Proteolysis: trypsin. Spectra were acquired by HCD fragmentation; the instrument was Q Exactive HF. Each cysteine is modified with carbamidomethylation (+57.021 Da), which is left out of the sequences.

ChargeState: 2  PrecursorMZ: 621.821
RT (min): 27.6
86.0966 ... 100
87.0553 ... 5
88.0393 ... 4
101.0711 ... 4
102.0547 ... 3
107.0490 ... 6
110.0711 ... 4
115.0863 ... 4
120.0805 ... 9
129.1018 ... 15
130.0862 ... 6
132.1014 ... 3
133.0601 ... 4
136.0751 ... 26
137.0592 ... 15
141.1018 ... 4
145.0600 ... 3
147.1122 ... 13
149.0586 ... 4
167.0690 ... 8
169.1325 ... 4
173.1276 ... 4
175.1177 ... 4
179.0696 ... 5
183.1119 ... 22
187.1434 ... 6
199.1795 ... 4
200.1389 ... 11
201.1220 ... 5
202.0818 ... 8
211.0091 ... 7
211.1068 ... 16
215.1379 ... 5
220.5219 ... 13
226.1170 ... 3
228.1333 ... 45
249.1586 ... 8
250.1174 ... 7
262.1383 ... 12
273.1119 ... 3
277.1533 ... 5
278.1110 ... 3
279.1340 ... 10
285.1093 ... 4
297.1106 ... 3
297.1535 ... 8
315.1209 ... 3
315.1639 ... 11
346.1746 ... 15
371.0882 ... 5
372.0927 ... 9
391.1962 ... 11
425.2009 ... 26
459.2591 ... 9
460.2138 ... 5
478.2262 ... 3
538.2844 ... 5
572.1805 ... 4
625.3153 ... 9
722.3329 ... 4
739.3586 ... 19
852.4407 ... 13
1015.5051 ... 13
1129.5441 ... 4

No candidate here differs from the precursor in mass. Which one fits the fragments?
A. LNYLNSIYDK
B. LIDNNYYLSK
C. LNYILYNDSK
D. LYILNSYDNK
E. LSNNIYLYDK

Choice A (LNYLNSIYDK).

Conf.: almost certain, 99%
Peak annotations:
y1: 147.1122
y2: 262.1383
y3: 425.2009
y4: 538.2844
y5: 625.3153
y6: 739.3586
y7: 852.4407
y8: 1015.5051
y9: 1129.5441
b2: 228.1333
b3: 391.1962
y1-18: 129.1018
y1-17: 130.0862
y6-17: 722.3329
b2-17: 211.1068
a2: 200.1389
internal-SI-28: 173.1276
internal-SI-18: 183.1119
internal-SI: 201.1220
internal-NS: 202.0818
internal-YL-28: 249.1586
internal-NY-28: 250.1174
internal-YL: 277.1533
internal-NY: 278.1110
internal-LNS-18: 297.1535
internal-LNS: 315.1639
internal-YLNS: 478.2262
imm. L/I: 86.0966
imm. N: 87.0553
imm. D: 88.0393
imm. Y: 136.0751